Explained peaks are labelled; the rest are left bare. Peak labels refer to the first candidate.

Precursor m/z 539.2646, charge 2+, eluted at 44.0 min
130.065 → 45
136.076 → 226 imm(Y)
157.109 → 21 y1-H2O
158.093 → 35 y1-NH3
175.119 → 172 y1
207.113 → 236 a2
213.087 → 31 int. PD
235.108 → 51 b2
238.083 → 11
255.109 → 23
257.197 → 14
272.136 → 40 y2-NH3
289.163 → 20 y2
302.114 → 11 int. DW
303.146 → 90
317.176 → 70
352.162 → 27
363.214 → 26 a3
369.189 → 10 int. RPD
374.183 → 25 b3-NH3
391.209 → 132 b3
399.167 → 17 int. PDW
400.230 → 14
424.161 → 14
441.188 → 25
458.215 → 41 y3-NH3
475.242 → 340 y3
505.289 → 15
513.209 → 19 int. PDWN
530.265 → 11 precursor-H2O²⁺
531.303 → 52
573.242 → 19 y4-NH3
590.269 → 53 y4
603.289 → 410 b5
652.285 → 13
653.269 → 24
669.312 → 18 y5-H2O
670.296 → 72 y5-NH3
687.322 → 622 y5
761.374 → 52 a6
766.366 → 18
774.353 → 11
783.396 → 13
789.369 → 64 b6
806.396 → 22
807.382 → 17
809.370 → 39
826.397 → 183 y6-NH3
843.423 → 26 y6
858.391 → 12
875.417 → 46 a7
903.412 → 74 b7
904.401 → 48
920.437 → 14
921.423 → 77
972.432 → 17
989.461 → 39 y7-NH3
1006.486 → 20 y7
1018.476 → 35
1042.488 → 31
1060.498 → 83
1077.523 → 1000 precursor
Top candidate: AYRPDWNR (prob. 99%)
PTMs: none; Theoretical neutral mass: 1076.5152 Da; Bond coverage: 7 of 7; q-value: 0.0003; Protein: Selenoprotein M (SELENOM, Q8WWX9); Residues: 26-33; Organism: Homo sapiens; Order taken from the database: none

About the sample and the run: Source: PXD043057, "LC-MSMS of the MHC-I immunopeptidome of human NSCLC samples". The sample analysed here came from Homo sapiens. Measurement was carried out with no protease digestion. The measurements were made on orbitrap.